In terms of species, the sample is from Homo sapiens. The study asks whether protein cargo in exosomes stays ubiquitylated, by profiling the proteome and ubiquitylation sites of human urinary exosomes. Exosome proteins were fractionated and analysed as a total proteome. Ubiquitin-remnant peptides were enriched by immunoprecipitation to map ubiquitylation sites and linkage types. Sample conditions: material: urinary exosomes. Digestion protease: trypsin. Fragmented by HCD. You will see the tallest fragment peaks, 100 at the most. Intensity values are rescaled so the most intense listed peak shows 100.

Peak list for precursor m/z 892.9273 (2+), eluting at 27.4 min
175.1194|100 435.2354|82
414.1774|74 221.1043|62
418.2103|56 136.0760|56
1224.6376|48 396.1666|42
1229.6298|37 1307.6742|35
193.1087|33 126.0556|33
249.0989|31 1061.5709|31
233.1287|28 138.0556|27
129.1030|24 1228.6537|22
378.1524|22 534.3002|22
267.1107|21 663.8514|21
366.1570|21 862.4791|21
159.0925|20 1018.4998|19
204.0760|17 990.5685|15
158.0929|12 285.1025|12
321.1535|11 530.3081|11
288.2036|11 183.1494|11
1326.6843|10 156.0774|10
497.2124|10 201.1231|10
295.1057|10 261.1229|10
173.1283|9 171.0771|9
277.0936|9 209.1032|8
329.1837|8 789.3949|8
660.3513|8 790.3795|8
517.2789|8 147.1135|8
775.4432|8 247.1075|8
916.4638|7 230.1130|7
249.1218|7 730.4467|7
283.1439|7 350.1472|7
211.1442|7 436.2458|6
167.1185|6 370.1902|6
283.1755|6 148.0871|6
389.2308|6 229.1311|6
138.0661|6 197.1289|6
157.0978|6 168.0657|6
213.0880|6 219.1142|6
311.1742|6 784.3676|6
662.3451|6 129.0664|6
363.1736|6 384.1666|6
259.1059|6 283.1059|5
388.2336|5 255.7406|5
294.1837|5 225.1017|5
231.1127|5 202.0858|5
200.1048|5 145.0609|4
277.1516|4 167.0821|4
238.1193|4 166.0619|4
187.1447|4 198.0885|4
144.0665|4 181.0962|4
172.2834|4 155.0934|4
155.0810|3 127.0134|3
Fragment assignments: 175.1194: y1 +R; 435.2354: y3 +PY; 534.3002: y4 +V; 775.4432: y6 +LQ; 862.4791: y7 +S; 1061.5709: y9 +AQ; 1224.6376: y10 +Y; 414.1774: b3 +FEH; 158.0929: y1-NH3; 321.1535: y2-NH3; 418.2103: y3-NH3; 517.2789: y4-NH3; 1307.6742: y11-CH4SO; 259.1059: b2-H2O; 396.1666: b3-H2O; 497.2124: b4-CH4SO; 249.1218: a2; 311.1742: internal QSL-H2O; 329.1837: internal QSL; 136.0760: imm Y
Candidate peptides:
1. FEHM(+15.99)YAQSLQVPYR [0.99]
Modified residues: oxidation on M4
Chemical formula: C81H117N21O23S
Cleavages seen: 8 of 13
Protein match: ATP-dependent translocase ABCB1 (ABCB1, P08183)
Precursor neutral mass: 1783.840 Da